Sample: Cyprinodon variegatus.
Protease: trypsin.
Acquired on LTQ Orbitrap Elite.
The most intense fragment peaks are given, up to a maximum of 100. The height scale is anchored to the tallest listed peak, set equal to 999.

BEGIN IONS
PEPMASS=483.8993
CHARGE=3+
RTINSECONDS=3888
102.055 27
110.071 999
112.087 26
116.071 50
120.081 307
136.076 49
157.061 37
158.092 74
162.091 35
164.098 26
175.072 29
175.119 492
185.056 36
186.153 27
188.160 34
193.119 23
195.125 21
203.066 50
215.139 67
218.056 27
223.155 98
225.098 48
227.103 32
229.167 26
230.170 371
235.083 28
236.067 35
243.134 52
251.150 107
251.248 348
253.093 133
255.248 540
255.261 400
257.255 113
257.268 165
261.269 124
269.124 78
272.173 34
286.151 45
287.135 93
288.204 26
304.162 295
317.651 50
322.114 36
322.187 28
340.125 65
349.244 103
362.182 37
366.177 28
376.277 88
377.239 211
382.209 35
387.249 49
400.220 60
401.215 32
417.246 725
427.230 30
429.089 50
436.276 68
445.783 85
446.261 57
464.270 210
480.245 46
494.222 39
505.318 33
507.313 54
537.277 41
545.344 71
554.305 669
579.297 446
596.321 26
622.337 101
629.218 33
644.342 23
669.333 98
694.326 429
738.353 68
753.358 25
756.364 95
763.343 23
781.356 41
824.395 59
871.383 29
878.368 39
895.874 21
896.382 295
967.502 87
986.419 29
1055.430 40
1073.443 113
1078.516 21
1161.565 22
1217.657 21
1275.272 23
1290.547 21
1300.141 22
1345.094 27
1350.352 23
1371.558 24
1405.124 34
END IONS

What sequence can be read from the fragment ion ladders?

The precursor is at m/z 483.8993, its charge is 3+, and its neutral mass is 1448.676 Da.

y-ion series, C-terminus onward, starting at 19.018 (water plus a proton):
y1 175.119: +156.101 = R
y2 304.162: +129.043 = E
y3 417.246: +113.084 = L/I
y4 554.305: +137.059 = H
y5 669.333: +115.028 = D
y6 756.364: +87.031 = S
y7 871.383: +115.019 = D
y8 986.419: +115.036 = D
y9 1073.443: +87.024 = S
Last y ion to MH+: 376.24 = F with the terminal +229.16

Reading from the N-terminal end, the b series starts at a proton (1.007):
b1 377.239: +376.232 = F with the terminal +229.16
b2 464.270: +87.031 = S
b3 579.297: +115.027 = D
b4 694.326: +115.029 = D
b5 781.356: +87.030 = S
b6 896.382: +115.026 = D

The peptide matched here is (+229.16)-FSDDSDHLER; its mass is calculated as 1448.673 Da. The mass differences alone cannot distinguish L from I.

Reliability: secure
Peak assignments:
175.119 → y1+
304.162 → y2+
417.246 → y3+
554.305 → y4+
669.333 → y5+
756.364 → y6+
871.383 → y7+
986.419 → y8+
1073.443 → y9+
377.239 → b1+
464.270 → b2+
579.297 → b3+
694.326 → b4+
781.356 → b5+
896.382 → b6+
158.092 → y1-NH3+
286.151 → y2-H2O+
287.135 → y2-NH3+
400.220 → y3-NH3+
537.277 → y4-NH3+
738.353 → y6-H2O+
1055.430 → y9-H2O+
446.261 → b2-H2O+
763.343 → b5-H2O+
878.368 → b6-H2O+
349.244 → a1+
436.276 → a2+
753.358 → a5+
175.072 → int(SD-CO)
185.056 → int(SD-H2O)
203.066 → int(SD)
215.139 → int(LE-CO)
223.155 → int(HL-CO)
225.098 → int(DH-CO)
243.134 → int(LE)
251.150 → int(HL)
253.093 → int(DH)
322.114 → int(SDH-H2O)
340.125 → int(SDH)
366.177 → int(DHL)
102.055 → Imm-E
110.071 → Imm-H
112.087 → Imm-R-NH3
120.081 → Imm-F
230.170 → cleaved tag